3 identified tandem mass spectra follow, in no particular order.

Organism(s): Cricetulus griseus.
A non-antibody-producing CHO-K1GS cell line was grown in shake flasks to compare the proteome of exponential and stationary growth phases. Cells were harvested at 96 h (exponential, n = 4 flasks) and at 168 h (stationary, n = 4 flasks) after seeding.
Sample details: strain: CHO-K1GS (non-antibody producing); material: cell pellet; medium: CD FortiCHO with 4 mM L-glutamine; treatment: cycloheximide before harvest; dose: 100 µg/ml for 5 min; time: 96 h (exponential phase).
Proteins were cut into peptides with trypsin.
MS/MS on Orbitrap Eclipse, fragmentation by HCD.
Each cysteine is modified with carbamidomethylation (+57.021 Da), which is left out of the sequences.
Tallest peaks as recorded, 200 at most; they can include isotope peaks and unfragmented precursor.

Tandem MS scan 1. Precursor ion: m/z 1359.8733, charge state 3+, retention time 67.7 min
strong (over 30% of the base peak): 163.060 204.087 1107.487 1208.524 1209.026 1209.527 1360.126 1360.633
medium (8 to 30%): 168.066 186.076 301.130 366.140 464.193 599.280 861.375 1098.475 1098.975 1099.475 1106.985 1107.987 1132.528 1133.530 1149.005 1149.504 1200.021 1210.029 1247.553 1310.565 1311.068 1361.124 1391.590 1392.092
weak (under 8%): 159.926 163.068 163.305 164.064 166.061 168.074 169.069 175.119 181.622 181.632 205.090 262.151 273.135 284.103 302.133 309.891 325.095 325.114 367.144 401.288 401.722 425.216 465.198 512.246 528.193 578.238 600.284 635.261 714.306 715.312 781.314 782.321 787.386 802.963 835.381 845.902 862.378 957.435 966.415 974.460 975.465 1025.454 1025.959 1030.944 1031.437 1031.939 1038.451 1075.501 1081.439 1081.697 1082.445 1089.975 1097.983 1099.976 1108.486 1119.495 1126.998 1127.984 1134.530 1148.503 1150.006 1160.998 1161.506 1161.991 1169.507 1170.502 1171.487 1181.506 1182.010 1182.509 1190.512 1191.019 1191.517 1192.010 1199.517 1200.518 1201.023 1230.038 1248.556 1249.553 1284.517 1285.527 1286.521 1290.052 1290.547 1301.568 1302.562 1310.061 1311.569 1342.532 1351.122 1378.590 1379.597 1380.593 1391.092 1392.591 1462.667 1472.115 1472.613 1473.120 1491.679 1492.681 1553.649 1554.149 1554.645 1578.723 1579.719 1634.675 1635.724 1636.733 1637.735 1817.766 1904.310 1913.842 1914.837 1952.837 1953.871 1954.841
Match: YHYN[Glycan:HexNAc2Hex9]GSLMDGTLFDSSYSR
ID confidence: fairly high
Share of listed intensity explained: 65%
Cleavages seen: 18 of 18
Observed mass: 4076.598 Da
Peak annotations:
175.119,y1+
262.151,y2+
425.216,y3+
512.246,y4+
599.280,y5+
714.306,y6+
861.375,y7+
974.460,y8+
1075.501,y9+
1132.528,y10+
1247.553,y11+
1378.590,y12+
1491.679,y13+
1578.723,y14+
1635.724,y15+
1025.454,y18++
301.130,b2+
464.193,b3+
578.238,b4+
635.261,b5+
835.381,b7+
966.415,b8+
1081.439,b9+
957.435,y8-NH3+
273.135,a2+
168.066,oxonium HexNAc-2H2O
186.076,oxonium HexNAc-H2O
204.087,oxonium HexNAc
366.140,oxonium HexHexNAc
528.193,oxonium Hex2HexNAc
1106.985,Y0++
1208.524,Y1++
1310.061,Y2++
1391.092,Y3++
1472.115,Y4++
169.069,oxonium HexNAc-2H2O 13C
205.090,oxonium HexNAc 13C
302.133,b2+ 13C
367.144,oxonium HexHexNAc 13C
465.198,b3+ 13C
600.284,y5+ 13C
715.312,y6+ 13C
862.378,y7+ 13C
975.465,y8+ 13C
1025.959,y18++ 13C
1082.445,b9+ 13C
1107.487,Y0++ 13C
1107.987,Y0++ 13C2
1108.486,Y0++ 13C3
1133.530,y10+ 13C
1134.530,y10+ 13C2
1209.026,Y1++ 13C
1209.527,Y1++ 13C2
1210.029,Y1++ 13C3
1248.556,y11+ 13C
1249.553,y11+ 13C2
1310.565,Y2++ 13C
1311.068,Y2++ 13C2
1311.569,Y2++ 13C3
1379.597,y12+ 13C
1380.593,y12+ 13C2
1391.590,Y3++ 13C
1392.092,Y3++ 13C2
1392.591,Y3++ 13C3
1472.613,Y4++ 13C
1473.120,Y4++ 13C2
1492.681,y13+ 13C
1579.719,y14+ 13C
1636.733,y15+ 13C
1637.735,y15+ 13C2

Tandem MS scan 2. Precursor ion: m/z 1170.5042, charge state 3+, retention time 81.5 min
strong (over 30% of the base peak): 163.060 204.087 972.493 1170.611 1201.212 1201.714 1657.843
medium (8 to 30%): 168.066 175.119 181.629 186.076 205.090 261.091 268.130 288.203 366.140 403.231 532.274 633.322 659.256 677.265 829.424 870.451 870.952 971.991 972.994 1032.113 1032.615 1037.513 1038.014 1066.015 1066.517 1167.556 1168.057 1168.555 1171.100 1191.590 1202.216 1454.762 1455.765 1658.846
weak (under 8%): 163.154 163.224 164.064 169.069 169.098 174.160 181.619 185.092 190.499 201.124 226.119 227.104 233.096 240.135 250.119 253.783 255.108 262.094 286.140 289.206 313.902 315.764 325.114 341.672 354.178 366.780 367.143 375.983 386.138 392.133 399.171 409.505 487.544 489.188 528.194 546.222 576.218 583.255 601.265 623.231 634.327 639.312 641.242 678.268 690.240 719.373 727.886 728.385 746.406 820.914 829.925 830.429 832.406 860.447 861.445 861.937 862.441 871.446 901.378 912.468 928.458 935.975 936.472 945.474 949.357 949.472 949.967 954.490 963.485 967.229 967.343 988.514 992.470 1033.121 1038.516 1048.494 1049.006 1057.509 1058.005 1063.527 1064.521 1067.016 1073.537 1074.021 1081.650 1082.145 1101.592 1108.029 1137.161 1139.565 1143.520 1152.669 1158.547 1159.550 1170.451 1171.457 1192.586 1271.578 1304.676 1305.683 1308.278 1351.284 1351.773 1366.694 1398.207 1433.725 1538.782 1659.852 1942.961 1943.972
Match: MEMPSTPQQLQN[Glycan:HexNAc2Hex6]LTEDIR
ID confidence: fairly high
Share of listed intensity explained: 46%
Cleavages seen: 14 of 17
Observed mass: 3508.491 Da
Peak annotations:
175.119,y1+
288.203,y2+
403.231,y3+
532.274,y4+
633.322,y5+
746.406,y6+
860.447,y7+
988.514,y8+
1101.592,y9+
1454.762,y12+
727.886,y12++
870.451,y15++
935.975,y16++
261.091,b2+
392.133,b3+
489.188,b4+
576.218,b5+
677.265,b6+
1143.520,b10+
1271.578,b11+
719.373,y12-NH3++
1538.782,y13-NH3+
861.445,y15-H2O++
861.937,y15-NH3++
659.256,b6-H2O+
233.096,a2+
168.066,oxonium HexNAc-2H2O
186.076,oxonium HexNAc-H2O
204.087,oxonium HexNAc
366.140,oxonium HexHexNAc
528.194,oxonium Hex2HexNAc
1066.015,Y0++
1167.556,Y1++
185.092,int(PS)
226.119,int(PQ)
268.130,int(PST-H2O)
286.140,int(PST)
354.178,int(PQQ)
639.312,int(PSTPQQ)
169.069,oxonium HexNAc-2H2O 13C
205.090,oxonium HexNAc 13C
262.094,b2+ 13C
289.206,y2+ 13C
367.143,oxonium HexHexNAc 13C
634.327,y5+ 13C
678.268,b6+ 13C
728.385,y12++ 13C
862.441,y15-NH3++ 13C
870.952,y15++ 13C
871.446,y15++ 13C2
936.472,y16++ 13C
1066.517,Y0++ 13C
1067.016,Y0++ 13C2
1168.057,Y1++ 13C
1168.555,Y1++ 13C2
1455.765,y12+ 13C

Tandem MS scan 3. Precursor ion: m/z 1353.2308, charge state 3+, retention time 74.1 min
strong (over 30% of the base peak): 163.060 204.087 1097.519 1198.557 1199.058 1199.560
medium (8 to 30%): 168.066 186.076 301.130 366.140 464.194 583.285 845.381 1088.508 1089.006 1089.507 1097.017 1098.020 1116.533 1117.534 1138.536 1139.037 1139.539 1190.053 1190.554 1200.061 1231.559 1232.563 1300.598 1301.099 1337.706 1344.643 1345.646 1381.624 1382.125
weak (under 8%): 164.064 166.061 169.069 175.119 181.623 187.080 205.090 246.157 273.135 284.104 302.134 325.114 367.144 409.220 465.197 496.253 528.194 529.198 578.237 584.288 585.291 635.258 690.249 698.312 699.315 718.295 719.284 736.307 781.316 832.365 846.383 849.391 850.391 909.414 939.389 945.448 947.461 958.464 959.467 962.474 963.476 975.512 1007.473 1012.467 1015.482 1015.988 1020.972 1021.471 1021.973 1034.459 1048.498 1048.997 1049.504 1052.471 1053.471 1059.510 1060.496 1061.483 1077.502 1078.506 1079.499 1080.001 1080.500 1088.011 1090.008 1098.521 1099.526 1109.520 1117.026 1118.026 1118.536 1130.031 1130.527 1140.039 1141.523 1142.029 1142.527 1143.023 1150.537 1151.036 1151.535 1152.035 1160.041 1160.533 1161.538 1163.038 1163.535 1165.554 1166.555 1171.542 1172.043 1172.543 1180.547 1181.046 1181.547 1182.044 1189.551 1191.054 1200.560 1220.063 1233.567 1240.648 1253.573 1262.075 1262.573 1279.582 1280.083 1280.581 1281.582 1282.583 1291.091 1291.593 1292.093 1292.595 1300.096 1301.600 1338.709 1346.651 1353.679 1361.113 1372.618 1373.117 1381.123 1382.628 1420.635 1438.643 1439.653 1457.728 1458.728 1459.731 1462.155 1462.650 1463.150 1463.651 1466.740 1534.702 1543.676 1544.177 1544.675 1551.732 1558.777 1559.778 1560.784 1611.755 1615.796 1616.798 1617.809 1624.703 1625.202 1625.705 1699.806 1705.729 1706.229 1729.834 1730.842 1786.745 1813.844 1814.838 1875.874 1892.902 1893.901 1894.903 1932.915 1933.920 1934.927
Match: YHYN[Glycan:HexNAc2Hex9]GTLLDGTLFDSSYAR
ID confidence: fairly high
Share of listed intensity explained: 68%
Cleavages seen: 18 of 18
Taxon: Cricetulus griseus
Observed mass: 4056.671 Da
Peak annotations:
175.119,y1+
246.157,y2+
409.220,y3+
496.253,y4+
583.285,y5+
698.312,y6+
845.381,y7+
958.464,y8+
1059.510,y9+
1116.533,y10+
1231.559,y11+
1344.643,y12+
1457.728,y13+
1558.777,y14+
1615.796,y15+
1892.902,y17+
1015.482,y18++
301.130,b2+
464.194,b3+
578.237,b4+
635.258,b5+
736.307,b6+
849.391,b7+
962.474,b8+
1077.502,b9+
719.284,b6-NH3+
945.448,b8-NH3+
273.135,a2+
1049.504,a9+
168.066,oxonium HexNAc-2H2O
186.076,oxonium HexNAc-H2O
204.087,oxonium HexNAc
366.140,oxonium HexHexNAc
528.194,oxonium Hex2HexNAc
1097.017,Y0++
1198.557,Y1++
1300.096,Y2++
1381.123,Y3++
1462.155,Y4++
169.069,oxonium HexNAc-2H2O 13C
187.080,oxonium HexNAc-H2O 13C
205.090,oxonium HexNAc 13C
302.134,b2+ 13C
367.144,oxonium HexHexNAc 13C
465.197,b3+ 13C
529.198,oxonium Hex2HexNAc 13C
584.288,y5+ 13C
585.291,y5+ 13C2
699.315,y6+ 13C
846.383,y7+ 13C
850.391,b7+ 13C
959.467,y8+ 13C
963.476,b8+ 13C
1015.988,y18++ 13C
1078.506,b9+ 13C
1097.519,Y0++ 13C
1098.020,Y0++ 13C2
1098.521,Y0++ 13C3
1117.534,y10+ 13C
1118.536,y10+ 13C2
1199.058,Y1++ 13C
1199.560,Y1++ 13C2
1200.061,Y1++ 13C3
1232.563,y11+ 13C
1233.567,y11+ 13C2
1300.598,Y2++ 13C
1301.099,Y2++ 13C2
1301.600,Y2++ 13C3
1345.646,y12+ 13C
1346.651,y12+ 13C2
1381.624,Y3++ 13C
1382.125,Y3++ 13C2
1382.628,Y3++ 13C3
1458.728,y13+ 13C
1459.731,y13+ 13C2
1462.650,Y4++ 13C
1463.150,Y4++ 13C2
1463.651,Y4++ 13C3
1559.778,y14+ 13C
1560.784,y14+ 13C2
1616.798,y15+ 13C
1617.809,y15+ 13C2
1893.901,y17+ 13C
1894.903,y17+ 13C2